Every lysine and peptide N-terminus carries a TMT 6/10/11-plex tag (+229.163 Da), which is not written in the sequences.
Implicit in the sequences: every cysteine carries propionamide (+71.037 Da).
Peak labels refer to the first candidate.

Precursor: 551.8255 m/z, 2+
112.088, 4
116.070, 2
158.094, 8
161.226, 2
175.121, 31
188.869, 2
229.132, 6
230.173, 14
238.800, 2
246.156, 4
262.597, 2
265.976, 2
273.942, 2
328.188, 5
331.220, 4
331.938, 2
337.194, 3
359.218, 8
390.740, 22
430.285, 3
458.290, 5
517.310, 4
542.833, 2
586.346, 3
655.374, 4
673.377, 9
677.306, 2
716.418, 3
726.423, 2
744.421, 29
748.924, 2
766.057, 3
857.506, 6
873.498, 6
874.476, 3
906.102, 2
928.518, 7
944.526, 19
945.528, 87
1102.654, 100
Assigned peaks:
- p, 1102.65
- y1, 175.12
- b5, 744.42
- tag ion, 230.17
- b4, 673.38
- y1-NH3, 158.09
- b1, 359.22
- b7, 928.52
- y2-NH3, 229.13
- b6, 857.51
- b2, 458.29
- a1, 331.22
- y2, 246.16
- y5, 517.31
- b4-H2O, 655.37
- immonium R-NH3, 112.09
- b3, 586.35
- a5, 716.42
- y4, 430.29
- y7-H2O, 726.42
- p-H2O(2+), 542.83
Best hit: EVQSALAR (99%)
Chemical formula: C44[13C]4H84N13[15N]O15
Calculated mass: 1101.6345 Da
Matched intensity: 60%
Observed mass: 1101.636 Da

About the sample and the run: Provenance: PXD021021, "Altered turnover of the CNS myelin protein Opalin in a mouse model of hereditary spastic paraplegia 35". The sample was obtained from Mus musculus. Experimental condition: material: brain myelin; mixed conditions: wild type and FA2H knockout at 6, 13 and 17 months. Proteins were subjected to digestion with trypsin. Acquired on LTQ Orbitrap Velos. Note that fragments of known charge are reported as if singly charged.